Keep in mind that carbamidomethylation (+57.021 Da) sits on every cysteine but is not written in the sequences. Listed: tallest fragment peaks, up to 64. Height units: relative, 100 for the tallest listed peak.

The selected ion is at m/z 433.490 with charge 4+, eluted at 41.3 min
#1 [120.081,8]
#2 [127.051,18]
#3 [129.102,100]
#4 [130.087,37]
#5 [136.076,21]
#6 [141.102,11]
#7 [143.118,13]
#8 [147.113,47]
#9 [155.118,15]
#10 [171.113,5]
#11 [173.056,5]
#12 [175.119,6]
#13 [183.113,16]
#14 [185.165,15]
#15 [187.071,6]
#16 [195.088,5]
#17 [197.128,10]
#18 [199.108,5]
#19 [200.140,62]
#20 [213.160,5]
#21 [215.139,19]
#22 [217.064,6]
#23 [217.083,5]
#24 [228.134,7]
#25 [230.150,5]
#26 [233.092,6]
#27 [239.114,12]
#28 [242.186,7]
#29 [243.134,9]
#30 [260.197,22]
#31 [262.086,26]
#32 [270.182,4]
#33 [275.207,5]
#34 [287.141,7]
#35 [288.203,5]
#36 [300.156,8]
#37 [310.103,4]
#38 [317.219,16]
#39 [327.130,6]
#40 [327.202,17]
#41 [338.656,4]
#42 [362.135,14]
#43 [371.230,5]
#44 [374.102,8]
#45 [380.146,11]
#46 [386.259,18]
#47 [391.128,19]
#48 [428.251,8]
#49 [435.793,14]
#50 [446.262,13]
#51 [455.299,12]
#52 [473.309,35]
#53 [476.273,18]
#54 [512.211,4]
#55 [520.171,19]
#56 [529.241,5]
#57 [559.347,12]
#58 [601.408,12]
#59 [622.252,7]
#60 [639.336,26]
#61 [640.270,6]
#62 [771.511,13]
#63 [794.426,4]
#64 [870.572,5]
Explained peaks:
ion	m/z
y1	147.11
y2	275.21
y4	473.31
y5	601.41
y7	771.51
y7 2+	386.26
y8	870.57
y8 2+	435.79
b2	262.09
b3	391.13
b4	520.17
y1-H2O	129.10
y1-NH3	130.09
y4-H2O	455.30
b3-CH4SO	327.13
b3-NH3	374.10
IVG internal	270.18
KPT internal	327.20
Candidate peptides:
1. M(+15.99)NEEVEIVGIKPTKK (confidence 0.99)
PTMs: oxidation on M1
Calculated monoisotopic mass: 1729.9284 Da
Intensity explained: 44%
Cleavages seen: 9 of 14
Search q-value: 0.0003
Source protein: Elongation factor Tu (tuf, Q73PN3)
Neutral mass: 1729.931 Da
Order taken from the database: M1-N2, V5-I7, G9-I10, P12-T13

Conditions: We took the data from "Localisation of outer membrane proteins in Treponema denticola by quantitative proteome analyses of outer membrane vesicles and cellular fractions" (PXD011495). Taxon: Treponema denticola ATCC 35405. Conditions of this sample: strain: ATCC 35405. Enzyme used for proteolysis: trypsin. Mass spectrometer: Q Exactive. Fragmentation method: HCD.